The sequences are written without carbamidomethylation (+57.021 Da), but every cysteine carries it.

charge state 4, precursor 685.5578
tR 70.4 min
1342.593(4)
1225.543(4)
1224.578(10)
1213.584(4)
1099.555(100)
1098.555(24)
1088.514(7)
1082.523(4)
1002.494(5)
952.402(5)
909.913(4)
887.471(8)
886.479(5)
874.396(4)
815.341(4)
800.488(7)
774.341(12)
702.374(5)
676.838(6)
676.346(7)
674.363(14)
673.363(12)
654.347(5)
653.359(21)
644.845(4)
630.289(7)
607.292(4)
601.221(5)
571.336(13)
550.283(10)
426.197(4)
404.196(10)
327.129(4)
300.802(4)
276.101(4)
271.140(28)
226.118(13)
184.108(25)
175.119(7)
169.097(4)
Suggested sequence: KM(ox)GAPESGM(ox)AEYLFDKHTLGHGDES
Confidence in the match: 90%
Modified residues: oxidation on M2 and oxidation on M9
Elemental formula: C116H175N31O42S2
Theoretical neutral mass: 2738.1952 Da
Precursor error: +2.5 ppm
Bonds covered: 9 of 24
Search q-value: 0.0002
Precursor neutral mass: 2738.202 Da
Residues whose order the peaks leave open: K1-A4, P5-E6, S7-G8, E11-L13, F14-K16, T18-L19, G20-S25
Ion assignments: b(8) at 774.34, b(4) at 404.20, b(6) at 630.29, y(6) at 601.22, y(9) at 952.40, y(15)^2 at 874.40, y(16)^2 at 909.91, y(12) at 1342.59, y(8) at 815.34

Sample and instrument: The sample material stems from Rattus norvegicus. Sample details: strain: Sprague-Dawley; material: liver; treatment: none (standard diet alone); dose: 0 mg/kg body weight; medium: standard diet; time: 12 weeks. The digesting enzyme was trypsin. The peptide ions were fragmented by HCD; the mass spectrometer was Q Exactive.